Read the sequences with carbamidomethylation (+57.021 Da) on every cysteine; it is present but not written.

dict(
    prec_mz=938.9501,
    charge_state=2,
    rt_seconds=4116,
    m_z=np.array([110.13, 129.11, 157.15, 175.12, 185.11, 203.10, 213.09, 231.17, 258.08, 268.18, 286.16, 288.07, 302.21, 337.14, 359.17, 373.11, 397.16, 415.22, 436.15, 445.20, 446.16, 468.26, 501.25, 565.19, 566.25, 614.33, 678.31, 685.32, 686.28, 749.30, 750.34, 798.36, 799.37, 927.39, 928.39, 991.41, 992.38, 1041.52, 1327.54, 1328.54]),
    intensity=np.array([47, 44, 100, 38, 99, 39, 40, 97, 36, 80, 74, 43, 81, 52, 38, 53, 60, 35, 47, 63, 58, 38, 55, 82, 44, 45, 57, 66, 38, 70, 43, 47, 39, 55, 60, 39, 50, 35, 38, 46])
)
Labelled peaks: a2 at 157.15 | y1 at 175.12 | b2 at 185.11 | a3 at 258.08 | b3-H2O at 268.18 | b3 at 286.16 | b4-H2O at 397.16 | b4 at 415.22 | y3 at 436.15 | b5-H2O at 468.26 | y4 at 565.19 | y5 at 678.31 | y6 at 749.30 | y6 isotope at 750.34 | y8 at 991.41
Peptide matches:
#1 ALTEAN[+0.9840]GDIELAIENM[+15.9949]R 35%
Neutral mass: 1875.886 Da

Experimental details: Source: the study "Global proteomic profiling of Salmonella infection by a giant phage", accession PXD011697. Sampled organism(s): Salmonella phage SPN3US. Cells pelleted, boiled in SDS buffer, separated on 12% SDS-PAGE, each lane cut into six slices, reduced (TCEP), alkylated (iodoacetamide), trypsin digested in gel; HPLC-ESI-MS/MS on Orbitrap Fusion Lumos. Sample details: material: cells; medium: M9CA medium with glucose. Proteins were digested with trypsin. The measurements were made on Orbitrap Fusion Lumos. MS2 resolution: low (0.5 m/z tolerance).